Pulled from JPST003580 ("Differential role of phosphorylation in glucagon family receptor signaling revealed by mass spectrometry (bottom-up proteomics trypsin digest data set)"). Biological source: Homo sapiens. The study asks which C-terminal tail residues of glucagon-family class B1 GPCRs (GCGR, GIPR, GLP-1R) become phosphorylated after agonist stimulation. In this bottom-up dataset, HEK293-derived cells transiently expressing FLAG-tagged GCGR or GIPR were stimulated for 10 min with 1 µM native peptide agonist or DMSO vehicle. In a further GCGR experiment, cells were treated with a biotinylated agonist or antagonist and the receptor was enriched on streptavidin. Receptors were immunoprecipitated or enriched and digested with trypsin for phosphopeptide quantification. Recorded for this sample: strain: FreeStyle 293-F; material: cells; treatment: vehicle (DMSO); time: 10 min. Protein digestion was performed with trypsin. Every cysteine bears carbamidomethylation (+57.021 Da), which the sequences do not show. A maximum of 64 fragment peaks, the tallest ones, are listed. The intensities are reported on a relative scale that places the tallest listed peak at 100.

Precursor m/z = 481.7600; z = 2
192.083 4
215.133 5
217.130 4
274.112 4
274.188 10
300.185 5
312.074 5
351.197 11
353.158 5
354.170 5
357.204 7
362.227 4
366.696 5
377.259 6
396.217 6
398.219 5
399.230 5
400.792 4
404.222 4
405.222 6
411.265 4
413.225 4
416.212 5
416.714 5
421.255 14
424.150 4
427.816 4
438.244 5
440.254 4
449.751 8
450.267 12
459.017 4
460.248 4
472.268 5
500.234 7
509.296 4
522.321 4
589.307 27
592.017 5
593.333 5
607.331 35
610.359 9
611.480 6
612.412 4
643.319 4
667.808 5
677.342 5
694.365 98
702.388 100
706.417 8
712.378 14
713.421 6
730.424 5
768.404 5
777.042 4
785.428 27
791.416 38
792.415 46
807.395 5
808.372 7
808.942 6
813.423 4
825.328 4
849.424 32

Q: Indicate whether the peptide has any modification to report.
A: Yes. Modification(s): oxidation on M2.

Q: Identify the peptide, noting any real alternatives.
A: LM(+15.99)LEWVR
Match confidence: probable, 95%
Lower-ranked matches: none

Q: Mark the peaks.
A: 274.188: y2+, 416.212: y6-H2O++, 589.307: y4+, 702.388: y5+, 785.428: y6-CH4SO+, 849.424: y6+

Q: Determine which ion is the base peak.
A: m/z 702.388 = y5+; the last 5 residues (LEWVR), charge 1+.

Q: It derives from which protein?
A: Protein SAAL1 (SAAL1, Q96ER3), residues 217 to 223.